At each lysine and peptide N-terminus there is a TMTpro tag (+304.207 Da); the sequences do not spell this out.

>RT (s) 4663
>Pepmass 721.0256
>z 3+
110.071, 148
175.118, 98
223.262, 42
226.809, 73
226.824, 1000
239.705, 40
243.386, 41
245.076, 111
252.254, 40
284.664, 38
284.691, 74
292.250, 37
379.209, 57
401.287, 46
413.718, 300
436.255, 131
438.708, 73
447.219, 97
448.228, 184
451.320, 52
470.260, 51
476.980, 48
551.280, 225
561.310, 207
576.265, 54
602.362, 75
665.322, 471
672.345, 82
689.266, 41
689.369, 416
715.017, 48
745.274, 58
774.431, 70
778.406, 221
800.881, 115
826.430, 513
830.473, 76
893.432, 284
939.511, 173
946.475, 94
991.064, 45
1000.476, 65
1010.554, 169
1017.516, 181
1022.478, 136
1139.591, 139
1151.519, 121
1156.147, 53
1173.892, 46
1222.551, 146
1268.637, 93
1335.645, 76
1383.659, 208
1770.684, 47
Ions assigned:
y1+ +R: 175.118
y3+ +WS: 448.228
y4+ +I: 561.310
y5+ +Q: 689.369
y6+ +H: 826.430
y6++: 413.718
y7+ +L: 939.511
y7++: 470.260
y8+ +A: 1010.554
y9+ +E: 1139.591
y10+ +E: 1268.637
y11+ +D: 1383.659
b1+ +M: 436.255
b2+ +D: 551.280
b3+ +N: 665.322
b4+ +I: 778.406
b5+ +D: 893.432
b6+ +E: 1022.478
b7+ +E: 1151.519
b8+ +A: 1222.551
b9+ +L: 1335.645
b11++ +HQ: 800.881
y5-NH3+: 672.345
precursor-H2O+++: 715.017
internal DE: 245.076
internal LHQ: 379.209
imm(H): 110.071
Sequence: MDNIDEEALHQIWSR
Probability: 99%
Modifications: only the fixed ones
Calculated monoisotopic mass: 2160.0594 Da
Error: -2.1 ppm
Explained intensity: 65%
Bond coverage: 13 of 14
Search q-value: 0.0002
Measured neutral mass: 2160.055 Da
Order taken from the database: W13-S14

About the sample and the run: Digested with trypsin. These spectra were measured on Orbitrap Fusion Lumos.